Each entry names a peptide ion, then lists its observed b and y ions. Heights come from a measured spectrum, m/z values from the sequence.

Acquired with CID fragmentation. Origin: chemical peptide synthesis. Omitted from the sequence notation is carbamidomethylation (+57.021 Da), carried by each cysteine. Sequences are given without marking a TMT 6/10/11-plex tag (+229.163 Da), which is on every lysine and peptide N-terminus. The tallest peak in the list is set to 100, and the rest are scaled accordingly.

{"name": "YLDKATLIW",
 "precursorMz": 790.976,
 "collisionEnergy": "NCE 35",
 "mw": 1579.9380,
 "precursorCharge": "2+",
 "peaks": [[393.234,4,"b1"],[489.805,5,"b4^2+"],[506.318,3,"b2"],[525.323,8,"b5^2+"],[575.847,42,"b6^2+"],[621.345,29,"b3"],[632.389,100,"b7^2+"],[688.931,77,"b8^2+"],[960.608,19,"y6"],[978.602,1,"b4"],[1049.640,2,"b5"],[1075.635,3,"y7"],[1150.687,2,"b6"],[1188.719,4,"y8"],[1263.771,2,"b7"]]}

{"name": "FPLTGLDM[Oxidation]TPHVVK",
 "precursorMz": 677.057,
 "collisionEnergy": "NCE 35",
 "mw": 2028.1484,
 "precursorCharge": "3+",
 "peaks": [[356.239,13,"y4^2+"],[376.276,53,"y1"],[377.239,53,"b1"],[404.766,80,"y5^2+"],[474.291,7,"b2"],[475.344,100,"y2"],[528.807,53,"y7^2+"],[574.413,60,"y3"],[586.321,13,"y8^2+"],[587.375,13,"b3"],[688.423,7,"b4"],[711.471,20,"y4"],[721.897,7,"y11^2+"],[728.379,47,"b11^2+"],[745.445,20,"b5"],[777.913,40,"b12^2+"],[808.524,53,"y5"],[827.447,87,"b13^2+"],[858.529,13,"b6"],[973.556,47,"b7"],[1221.639,20,"b9"]]}

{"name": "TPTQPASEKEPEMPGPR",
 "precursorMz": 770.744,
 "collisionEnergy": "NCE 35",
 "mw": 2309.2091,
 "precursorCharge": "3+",
 "peaks": [[331.218,14,"b1"],[426.246,8,"y4"],[529.318,2,"b3"],[557.286,34,"y5"],[635.345,13,"y9^2+"],[657.377,12,"b4"],[686.329,2,"y6"],[699.903,11,"b9^2+"],[743.382,7,"y11^2+"],[778.901,1,"y12^2+"],[783.382,30,"y7"],[812.951,2,"b11^2+"],[825.467,3,"b6"],[827.427,35,"y13^2+"],[877.472,33,"b12^2+"],[891.456,3,"y14^2+"],[912.499,10,"b7"],[941.980,4,"y15^2+"],[942.992,25,"b13^2+"],[990.507,100,"y16^2+"],[991.519,23,"b14^2+"],[1020.030,4,"b15^2+"],[1041.541,16,"b8"],[1068.556,11,"b16^2+"],[1269.682,2,"y9"],[1485.757,1,"y11"],[1653.847,3,"y13"]]}